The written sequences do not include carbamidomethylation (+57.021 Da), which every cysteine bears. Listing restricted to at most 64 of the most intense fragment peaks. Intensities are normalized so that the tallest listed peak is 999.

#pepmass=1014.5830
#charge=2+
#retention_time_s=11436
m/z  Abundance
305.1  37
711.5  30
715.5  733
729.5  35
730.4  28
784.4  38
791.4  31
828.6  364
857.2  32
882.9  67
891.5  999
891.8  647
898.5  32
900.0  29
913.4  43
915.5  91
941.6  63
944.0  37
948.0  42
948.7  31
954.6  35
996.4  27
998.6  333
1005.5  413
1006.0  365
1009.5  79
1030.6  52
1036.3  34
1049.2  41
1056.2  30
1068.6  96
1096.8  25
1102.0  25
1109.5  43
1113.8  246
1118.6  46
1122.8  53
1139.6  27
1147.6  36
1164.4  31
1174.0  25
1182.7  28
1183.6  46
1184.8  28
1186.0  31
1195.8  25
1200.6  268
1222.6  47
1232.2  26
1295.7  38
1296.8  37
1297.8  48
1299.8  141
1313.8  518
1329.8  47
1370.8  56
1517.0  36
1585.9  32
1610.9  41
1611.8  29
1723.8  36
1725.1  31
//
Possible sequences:
- FVPVNTAWDGIIPSLITGK: 99%
PTMs: none | Chemical formula: C96H150N22O26 | Error: +20.8 ppm | Bond coverage: 11 of 18 | Taxon: Desulfococcus multivorans | Precursor neutral mass: 2027.151 Da | Residues the ladder does not order: F1-V2, P3-V4, N5-T6, P13-L15, T17-K19
Explained peaks: 305.1 = y3 +TGK, 715.5 = y7, 828.6 = y8 +I, 941.6 = y9 +I, 998.6 = y10 +G, 1113.8 = y11 +D, 1299.8 = y12 +W, 1370.8 = y13 +A, 1585.9 = y15 +NT, 891.5 = y17²⁺ +PV, 729.5 = b7, 915.5 = b8 +W, 1030.6 = b9 +D, 1200.6 = b11 +GI, 1313.8 = b12 +I, 1610.9 = b15 +PSL, 711.5 = b7-H2O, 898.5 = b8-NH3, 1182.7 = b11-H2O, 1183.6 = b11-NH3, 1295.7 = b12-H2O, 1005.5 = p-H2O²⁺, 1184.8 = b11-NH3+i, 1611.8 = b15+i

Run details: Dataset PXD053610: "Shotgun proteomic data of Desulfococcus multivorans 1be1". Taxonomy: Desulfococcus multivorans DSM 2059. The sample: strain: 1be1 (DSM 2059); material: cells; extract: whole-cell lysate, tryptic digest (soluble proteins, shotgun). The enzyme used for digestion was trypsin. What were the spectra measured on? Bruker Daltonics amaZon series. Expect fragment mass errors of up to 0.5 m/z.